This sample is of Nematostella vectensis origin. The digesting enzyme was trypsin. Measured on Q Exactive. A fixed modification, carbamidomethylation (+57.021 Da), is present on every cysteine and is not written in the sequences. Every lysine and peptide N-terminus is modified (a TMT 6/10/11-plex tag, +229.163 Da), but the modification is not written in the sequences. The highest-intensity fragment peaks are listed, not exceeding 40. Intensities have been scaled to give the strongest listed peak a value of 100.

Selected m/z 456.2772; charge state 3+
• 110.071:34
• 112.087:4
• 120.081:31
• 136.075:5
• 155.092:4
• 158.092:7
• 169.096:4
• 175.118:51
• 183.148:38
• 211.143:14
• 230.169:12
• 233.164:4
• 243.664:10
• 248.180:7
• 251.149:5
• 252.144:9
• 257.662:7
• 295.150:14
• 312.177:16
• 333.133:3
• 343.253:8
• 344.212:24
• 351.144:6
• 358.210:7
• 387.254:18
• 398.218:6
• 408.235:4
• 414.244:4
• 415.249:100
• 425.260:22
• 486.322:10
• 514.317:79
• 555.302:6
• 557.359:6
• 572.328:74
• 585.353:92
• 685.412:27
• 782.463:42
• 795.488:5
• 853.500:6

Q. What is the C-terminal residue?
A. R = arginine.

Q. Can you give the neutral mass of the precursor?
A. Take the m/z, subtract 1.00728, multiply what remains by 3, and you get 1365.810 Da.

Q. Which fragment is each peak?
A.
  110.07 imm(H)
  112.09 imm(R-NH3)
  120.08 imm(F)
  158.09 y1-NH3
  169.10 int AP
  175.12 y1
  183.15 int PI-CO
  211.14 int PI
  230.17 whole tag
  251.15 int LH
  295.15 y2-NH3
  312.18 y2
  344.21 b1
  358.21 int PIF
  387.25 a2
  398.22 b2-NH3
  408.24 y3-NH3
  415.25 b2
  425.26 y3
  486.32 a3
  514.32 b3
  555.30 y4-NH3
  557.36 a4
  572.33 y4
  585.35 b4
  685.41 y5
  782.46 y6
  795.49 b6
  853.50 y7

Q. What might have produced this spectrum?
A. {"NAVAPIFLHR": 0.99}

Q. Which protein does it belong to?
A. C2H2-type domain-containing protein (NEMVEDRAFT_v1g100352, A7S0W2), residues 46 to 55.

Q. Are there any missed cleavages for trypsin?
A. Zero missed sites.

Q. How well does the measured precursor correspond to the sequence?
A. m/z (calc) = 456.2767; error = +1.0 ppm.

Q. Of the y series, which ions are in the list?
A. y1, y2, y3, y4, y5, y6 and y7.